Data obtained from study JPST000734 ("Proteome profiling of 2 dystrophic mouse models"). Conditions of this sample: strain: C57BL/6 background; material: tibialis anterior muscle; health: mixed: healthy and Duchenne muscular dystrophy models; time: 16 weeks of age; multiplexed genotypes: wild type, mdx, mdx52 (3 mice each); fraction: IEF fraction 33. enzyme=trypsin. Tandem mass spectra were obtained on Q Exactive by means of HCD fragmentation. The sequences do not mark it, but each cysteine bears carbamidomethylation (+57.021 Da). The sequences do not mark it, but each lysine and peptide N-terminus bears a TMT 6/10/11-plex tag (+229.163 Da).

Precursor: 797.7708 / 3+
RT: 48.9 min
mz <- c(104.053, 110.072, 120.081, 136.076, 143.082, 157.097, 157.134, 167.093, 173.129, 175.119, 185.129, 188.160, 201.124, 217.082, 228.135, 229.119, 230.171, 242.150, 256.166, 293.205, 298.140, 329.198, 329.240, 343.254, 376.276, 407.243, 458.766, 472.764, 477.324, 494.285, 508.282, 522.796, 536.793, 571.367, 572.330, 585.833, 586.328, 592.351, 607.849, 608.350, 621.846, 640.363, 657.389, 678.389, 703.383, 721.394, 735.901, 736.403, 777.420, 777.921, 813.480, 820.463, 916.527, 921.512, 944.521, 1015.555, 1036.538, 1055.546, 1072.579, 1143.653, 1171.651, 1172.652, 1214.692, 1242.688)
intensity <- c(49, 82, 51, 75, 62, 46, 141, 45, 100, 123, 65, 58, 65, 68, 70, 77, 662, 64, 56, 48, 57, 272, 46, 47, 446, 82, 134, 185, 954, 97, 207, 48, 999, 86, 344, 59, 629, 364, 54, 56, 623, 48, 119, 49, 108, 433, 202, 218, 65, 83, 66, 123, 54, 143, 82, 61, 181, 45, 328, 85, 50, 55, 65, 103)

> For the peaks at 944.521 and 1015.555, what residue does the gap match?
The two peaks differ by 71.034; this matches alanine (A), residue mass 71.037.

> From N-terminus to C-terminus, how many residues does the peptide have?
Peptide length = 19 residues.

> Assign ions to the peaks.
mz,ion
376.276,y1
477.324,y2
592.351,y3
721.394,y4
820.463,y5
921.512,y6
1036.538,y7
329.240,b1
657.389,b4
329.198,b4^2+
813.480,b6
407.243,b6^2+
944.521,b7
472.764,b7^2+
1015.555,b8
508.282,b8^2+
1072.579,b9
536.793,b9^2+
1171.651,b10
586.328,b10^2+
1242.688,b11
621.846,b11^2+
678.389,b12^2+
735.901,b13^2+
703.383,y4-18
640.363,b4-17
1055.546,b9-17
777.420,b14-18^2+
916.527,a7
1143.653,a10
1214.692,a11
157.097,int. VG
157.134,int. AI-28
173.129,int. TV-28
185.129,int. AI
201.124,int. TV
217.082,int. DT
228.135,int. AGV
229.119,int. ID
104.053,immonium M
230.171,whole tag
736.403,b13^2+ isotope
777.921,b14-18^2+ isotope
1172.652,b10 isotope

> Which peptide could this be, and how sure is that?
* VRGDVGMAGVAIDTVEDTK | 99%

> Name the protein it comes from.
Methylmalonyl-CoA mutase, mitochondrial (Mmut, P16332), residues 151 to 169.